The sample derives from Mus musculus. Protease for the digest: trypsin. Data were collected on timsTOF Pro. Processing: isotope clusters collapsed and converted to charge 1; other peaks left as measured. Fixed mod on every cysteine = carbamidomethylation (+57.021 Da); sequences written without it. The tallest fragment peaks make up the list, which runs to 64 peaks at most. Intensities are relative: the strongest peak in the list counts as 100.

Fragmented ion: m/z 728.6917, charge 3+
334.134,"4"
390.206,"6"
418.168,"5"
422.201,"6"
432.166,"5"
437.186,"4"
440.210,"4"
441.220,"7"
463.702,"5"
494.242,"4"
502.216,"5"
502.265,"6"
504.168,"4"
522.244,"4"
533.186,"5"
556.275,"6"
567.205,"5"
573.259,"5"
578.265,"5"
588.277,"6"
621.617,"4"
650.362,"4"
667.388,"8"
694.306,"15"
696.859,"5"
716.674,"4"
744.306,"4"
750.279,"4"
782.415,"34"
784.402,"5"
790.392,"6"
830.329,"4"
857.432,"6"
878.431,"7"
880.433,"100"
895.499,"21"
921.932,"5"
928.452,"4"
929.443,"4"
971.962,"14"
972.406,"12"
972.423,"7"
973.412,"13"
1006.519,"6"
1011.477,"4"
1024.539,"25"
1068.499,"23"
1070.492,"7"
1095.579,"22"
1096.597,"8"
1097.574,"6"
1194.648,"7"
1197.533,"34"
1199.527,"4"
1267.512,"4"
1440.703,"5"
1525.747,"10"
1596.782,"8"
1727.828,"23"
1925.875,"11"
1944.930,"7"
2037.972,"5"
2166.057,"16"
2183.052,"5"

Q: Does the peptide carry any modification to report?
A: No modification to report.

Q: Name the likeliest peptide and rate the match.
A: QISQMADDTVAELDQHLAAK (prob. 0.99)

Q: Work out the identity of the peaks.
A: 667.388 is y6, 782.415 is y7, 895.499 is y8, 1024.539 is y9, 1095.579 is y10, 1194.648 is y11, 1525.747 is y14, 1596.782 is y15, 1727.828 is y16, 928.452 is y17++, 971.962 is y18++, 588.277 is b5, 650.362 is y6-NH3, 696.859 is y13-H2O++, 1925.875 is y18-NH3, 440.210 is b4-NH3, 972.406 is b9-H2O, 973.412 is b9-H2O 13C

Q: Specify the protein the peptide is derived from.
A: Ribosome-recycling factor, mitochondrial (Mrrf, Q9D6S7), residues 237 to 256.

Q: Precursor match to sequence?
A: Compared with the calculated m/z (728.6916), the error amounts to +0.2 ppm.

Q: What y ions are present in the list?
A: y6, y7, y8, y9, y10, y11, y14, y15, y16, y17 and y18.